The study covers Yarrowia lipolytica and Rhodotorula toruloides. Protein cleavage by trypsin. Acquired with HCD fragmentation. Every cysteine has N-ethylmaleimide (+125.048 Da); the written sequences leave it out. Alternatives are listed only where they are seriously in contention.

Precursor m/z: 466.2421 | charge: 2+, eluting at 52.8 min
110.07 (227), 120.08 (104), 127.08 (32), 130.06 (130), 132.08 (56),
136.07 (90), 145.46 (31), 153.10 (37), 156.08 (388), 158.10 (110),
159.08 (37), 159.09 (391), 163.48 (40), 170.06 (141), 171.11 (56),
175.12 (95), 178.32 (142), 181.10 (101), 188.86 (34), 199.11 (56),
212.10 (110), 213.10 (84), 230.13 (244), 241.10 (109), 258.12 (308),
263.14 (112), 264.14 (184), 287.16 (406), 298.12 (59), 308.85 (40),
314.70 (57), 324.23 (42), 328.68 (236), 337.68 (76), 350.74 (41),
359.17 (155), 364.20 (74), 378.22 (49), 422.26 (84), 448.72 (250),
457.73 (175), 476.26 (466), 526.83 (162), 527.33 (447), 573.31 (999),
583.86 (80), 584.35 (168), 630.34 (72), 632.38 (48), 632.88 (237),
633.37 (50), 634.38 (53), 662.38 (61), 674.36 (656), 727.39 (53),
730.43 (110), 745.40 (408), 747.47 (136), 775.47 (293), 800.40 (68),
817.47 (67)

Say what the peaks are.
y1+: 175.12
y4+: 476.26
y5+: 573.31
y5++: 287.16
y6+: 674.36
y6++: 337.68
y7+: 745.40
b2+: 258.12
b3+: 359.17
y6-H2O++: 328.68
y7-H2O+: 727.39
y7-H2O++: 364.20
a2+: 230.13
precursor-NH3++: 457.73
int. TP-CO: 171.11
int. TP-H2O: 181.10
int. TP: 199.11
immonium F: 120.08
immonium W: 159.09

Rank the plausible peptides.
WATPPFGR (prob. 99%)